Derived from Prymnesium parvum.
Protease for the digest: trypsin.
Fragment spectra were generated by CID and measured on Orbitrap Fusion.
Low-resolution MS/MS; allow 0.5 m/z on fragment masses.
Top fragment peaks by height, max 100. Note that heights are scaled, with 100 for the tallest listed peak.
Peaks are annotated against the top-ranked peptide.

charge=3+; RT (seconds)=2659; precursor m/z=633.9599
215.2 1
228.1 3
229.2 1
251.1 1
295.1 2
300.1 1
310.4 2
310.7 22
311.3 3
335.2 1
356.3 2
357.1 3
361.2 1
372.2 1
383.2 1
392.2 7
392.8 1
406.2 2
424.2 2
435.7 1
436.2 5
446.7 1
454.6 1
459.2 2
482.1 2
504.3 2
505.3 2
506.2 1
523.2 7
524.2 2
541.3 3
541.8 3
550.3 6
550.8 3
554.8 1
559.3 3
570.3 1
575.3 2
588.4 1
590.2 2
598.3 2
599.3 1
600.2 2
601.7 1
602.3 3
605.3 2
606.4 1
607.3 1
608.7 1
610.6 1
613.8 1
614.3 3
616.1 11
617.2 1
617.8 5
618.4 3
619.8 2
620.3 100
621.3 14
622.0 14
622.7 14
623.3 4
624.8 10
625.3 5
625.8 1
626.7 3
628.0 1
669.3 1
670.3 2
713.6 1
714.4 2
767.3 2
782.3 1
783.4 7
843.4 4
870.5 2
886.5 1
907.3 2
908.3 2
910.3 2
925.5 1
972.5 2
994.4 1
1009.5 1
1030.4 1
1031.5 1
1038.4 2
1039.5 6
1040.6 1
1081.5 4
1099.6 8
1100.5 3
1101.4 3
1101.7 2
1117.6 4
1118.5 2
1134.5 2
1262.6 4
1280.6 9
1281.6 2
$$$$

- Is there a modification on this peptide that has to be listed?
  Yes, the peptide has oxidation on M17.

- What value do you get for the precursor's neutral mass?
  Neutral mass = 3 × (m/z − 1.00728) = 1898.858 Da.

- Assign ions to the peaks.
  y4 at 436.2, y5 at 523.2, y6 at 620.3, y6^2 at 310.7, y7 at 783.4, y7^2 at 392.2, y12^2 at 616.1, b5 at 541.3, b11 at 1117.6, b11^2 at 559.3, b12 at 1280.6, y5-H2O at 505.3, y6-H2O at 602.3, b11-H2O at 1099.6, b11-H2O^2 at 550.3, b12-H2O at 1262.6, y5+i at 524.2, y6+i at 621.3, b11+i at 1118.5, b12+i at 1281.6

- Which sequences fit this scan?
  {"ELLKGETDGSSYPSGGM[+15.9949]R": "confident, 99%"}